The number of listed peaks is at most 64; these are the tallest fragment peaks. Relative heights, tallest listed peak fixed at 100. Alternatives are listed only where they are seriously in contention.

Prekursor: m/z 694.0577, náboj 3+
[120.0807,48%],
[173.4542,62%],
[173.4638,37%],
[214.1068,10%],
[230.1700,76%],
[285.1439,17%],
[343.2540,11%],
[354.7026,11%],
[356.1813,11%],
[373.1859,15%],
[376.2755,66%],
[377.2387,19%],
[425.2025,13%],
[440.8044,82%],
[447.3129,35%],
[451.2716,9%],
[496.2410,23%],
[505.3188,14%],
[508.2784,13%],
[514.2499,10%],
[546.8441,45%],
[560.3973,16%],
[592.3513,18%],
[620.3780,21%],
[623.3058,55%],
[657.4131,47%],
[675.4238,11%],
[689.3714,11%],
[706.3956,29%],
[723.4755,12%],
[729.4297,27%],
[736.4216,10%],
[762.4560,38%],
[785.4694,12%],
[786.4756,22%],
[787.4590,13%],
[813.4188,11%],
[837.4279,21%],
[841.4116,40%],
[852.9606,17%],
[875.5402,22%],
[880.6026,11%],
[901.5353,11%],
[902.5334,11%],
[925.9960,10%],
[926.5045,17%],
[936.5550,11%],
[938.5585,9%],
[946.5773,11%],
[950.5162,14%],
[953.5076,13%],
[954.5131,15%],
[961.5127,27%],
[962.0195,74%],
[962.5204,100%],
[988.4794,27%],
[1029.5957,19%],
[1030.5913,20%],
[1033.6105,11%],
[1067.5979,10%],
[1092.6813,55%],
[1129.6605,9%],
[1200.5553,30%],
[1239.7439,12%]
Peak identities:
  120.08 Imm-F
  230.17 cleaved tag
  376.28 y_1
  377.24 b_1
  440.80 y_3(2+)
  508.28 b_2
  546.84 y_5(2+)
  620.38 y_6(2+)
  623.31 b_3
  729.43 y_8(2+)
  813.42 a_5
  841.41 b_5
  880.60 y_3
  988.48 b_6
  1092.68 y_5
  1200.56 b_8
  1239.74 y_6
Proposed peptide: (+229.16)-FMDAFFPDFK(+229.16)K(+229.16)
How sure: high
Could also be: nothing close
Monoisotopic mass: 2079.1472 Da; Mass error: +2.0 ppm; Matched intensity: 40%; Bonds covered: 7 of 10; From protein: Thioredoxin domain-containing protein 3 (NME8, Q8N427); Measured neutral mass: 2079.151 Da; Order taken from the database: A4-F5, P7-D8, F9-K10

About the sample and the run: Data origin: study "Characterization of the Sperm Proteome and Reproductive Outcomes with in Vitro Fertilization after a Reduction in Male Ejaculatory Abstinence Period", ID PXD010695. The sample under study is from Homo sapiens. Recorded for this sample: material: sperm from semen; clinical group: normal. Protein digestion was performed with trypsin. Fragmentation was carried out by HCD, with Orbitrap Fusion as the instrument.